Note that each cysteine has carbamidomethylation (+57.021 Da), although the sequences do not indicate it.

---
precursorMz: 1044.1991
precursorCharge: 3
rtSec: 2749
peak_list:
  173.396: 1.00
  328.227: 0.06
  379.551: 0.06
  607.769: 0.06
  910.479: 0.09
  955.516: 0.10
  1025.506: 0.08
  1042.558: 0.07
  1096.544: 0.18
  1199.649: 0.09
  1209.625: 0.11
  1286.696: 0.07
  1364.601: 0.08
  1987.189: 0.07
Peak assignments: y10 = 1096.54, y11 = 1209.63, y8 = 910.48, y9 = 1025.51
Possible identities: {"LSAMIRPLYANWYGGEVIADSFYGAPLR": "60%"}
Precursor neutral mass: 3129.575 Da

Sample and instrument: The sample was sourced from Ferrimicrobium acidiphilum DSM 19497. Conditions of this sample: run type: fraction series; strain: DSM 19497; material: cells; fraction: basic reverse phase fraction 07. Proteins were proteolysed with trypsin. Recorded with HCD fragmentation (instrument: Orbitrap Fusion).